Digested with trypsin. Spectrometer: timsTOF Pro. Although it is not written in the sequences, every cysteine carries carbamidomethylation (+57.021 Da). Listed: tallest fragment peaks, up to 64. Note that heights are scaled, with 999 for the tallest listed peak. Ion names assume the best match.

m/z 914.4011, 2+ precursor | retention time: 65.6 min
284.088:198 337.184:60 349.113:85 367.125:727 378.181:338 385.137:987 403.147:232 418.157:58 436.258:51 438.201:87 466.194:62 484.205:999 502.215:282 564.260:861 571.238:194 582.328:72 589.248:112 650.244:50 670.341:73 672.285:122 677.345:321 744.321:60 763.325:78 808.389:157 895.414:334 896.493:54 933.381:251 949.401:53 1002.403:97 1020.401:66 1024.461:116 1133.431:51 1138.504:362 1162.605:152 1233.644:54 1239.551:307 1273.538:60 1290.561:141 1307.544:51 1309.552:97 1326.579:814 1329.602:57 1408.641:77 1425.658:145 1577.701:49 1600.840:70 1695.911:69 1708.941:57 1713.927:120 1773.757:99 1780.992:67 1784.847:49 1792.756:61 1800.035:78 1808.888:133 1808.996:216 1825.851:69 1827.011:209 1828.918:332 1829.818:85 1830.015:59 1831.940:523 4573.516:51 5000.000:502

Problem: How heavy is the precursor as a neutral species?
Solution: Neutral mass = 2 × (m/z − 1.00728) = 1826.788 Da.

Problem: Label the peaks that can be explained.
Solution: 378.18 y3 +CAK | 564.26 y4 +W | 677.35 y5 +I | 808.39 y6 +M | 895.41 y7 +S | 1024.46 y8 +E | 1138.50 y9 +N | 1239.55 y10 +T | 1326.58 y11 +S | 1425.66 y12 +V | 403.15 b4 | 502.22 b5 +V | 589.25 b6 +S | 933.38 b9 +TNE | 1309.55 y11-17 | 284.09 b3-18 | 385.14 b4-18 | 484.21 b5-18 | 571.24 b6-18 | 672.29 b7-18 | 1002.40 b10-18 | 418.16 internal WCA

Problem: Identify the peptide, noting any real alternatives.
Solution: (ac)-GDSTVSTNESMIWCAK (confidence 99%)

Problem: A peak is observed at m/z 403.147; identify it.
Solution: The ion b4 gives the peak at m/z 403.147; it corresponds to the first 4 residues (GDST), charge 1+.